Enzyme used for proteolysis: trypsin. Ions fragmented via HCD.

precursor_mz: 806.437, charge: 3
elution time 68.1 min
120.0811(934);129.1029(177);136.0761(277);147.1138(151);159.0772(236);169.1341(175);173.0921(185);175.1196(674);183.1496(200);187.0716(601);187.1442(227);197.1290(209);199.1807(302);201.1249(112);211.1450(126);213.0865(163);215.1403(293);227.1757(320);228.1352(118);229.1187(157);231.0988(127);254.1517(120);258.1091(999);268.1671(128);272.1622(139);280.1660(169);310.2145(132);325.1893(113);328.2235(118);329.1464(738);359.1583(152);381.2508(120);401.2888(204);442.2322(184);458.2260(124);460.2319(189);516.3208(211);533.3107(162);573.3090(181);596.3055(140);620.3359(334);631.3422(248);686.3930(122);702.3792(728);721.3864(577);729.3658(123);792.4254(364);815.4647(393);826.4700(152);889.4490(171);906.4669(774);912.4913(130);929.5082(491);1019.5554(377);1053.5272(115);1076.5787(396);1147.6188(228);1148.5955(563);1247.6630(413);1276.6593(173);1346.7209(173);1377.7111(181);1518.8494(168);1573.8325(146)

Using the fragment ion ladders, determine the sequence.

At charge 3+, a precursor m/z of 806.437 gives a neutral mass of 2416.289 Da.

y series, read from the C-terminus, starting from water plus a proton (19.018):
y1 175.1196: +156.1018 = R
y3 401.2888: +226.1692 = a mass that would fit L/I + L/I
y4 516.3208: +115.0320 = D
y5 631.3422: +115.0214 = D
y6 702.3792: +71.0370 = A
y7 815.4647: +113.0855 = L/I
y8 929.5082: +114.0435 = N
y9 1076.5787: +147.0705 = F
y10 1147.6188: +71.0401 = A
y11 1276.6593: +129.0405 = E
y12 1377.7111: +101.0518 = T
y14 1573.8325: +196.1214 = a gap, perhaps P + V
Gap between the last y ion and the whole peptide (MH+): 843.46 = an unresolved gap

With a proton (1.007) as the starting point, the b ladder from the N-terminus reads:
b2 227.1757: +226.1684 = a mass that would fit L/I + L/I
b3 328.2235: +101.0478 = T

Joining the ladders at b 328.2235 and y 1573.8325: 516.25 = an unresolved gap

Reading, N- to C-terminus: [226.1684]T[516.25][196.1214]TEAFNLADD[226.1692]R (unresolved stretches are given as masses). I and L are not distinguished.

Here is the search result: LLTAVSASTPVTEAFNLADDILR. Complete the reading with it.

The gap of 226.1684 is LL, calculated 226.168.
The gap of 516.25 is AVSAST, calculated 516.254.
The gap of 196.1214 is PV, calculated 196.121.
The gap of 226.1692 is IL, calculated 226.168.
Whole peptide: calculated 2416.285 Da, measured 2416.289.

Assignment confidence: 99%
Peaks accounted for: imm(F) 120.0811; y1 175.1196; a2 199.1807; b2 227.1757; internal-TAV-18 254.1517; internal-TAV 272.1622; b3-18 310.2145; b3 328.2235; b4-18 381.2508; y3 401.2888; y4 516.3208; y5 631.3422; y6 702.3792; y7 815.4647; b9-18 826.4700; y8-17 912.4913; y8 929.5082; y9 1076.5787; y10 1147.6188; y11 1276.6593; y12 1377.7111; y14 1573.8325
Apparently also in the isolation window: DAAALTADAVTAVVELNATSSTAVR, 3+, precursor 806.42. Ions: b2 187.0716; b3 258.1091; b4 329.1464; b5 442.2322; y6 620.3359; y7 721.3864; y8 792.4254; y9 906.4669; y10 1019.5554; y11 1148.5955; y12 1247.6630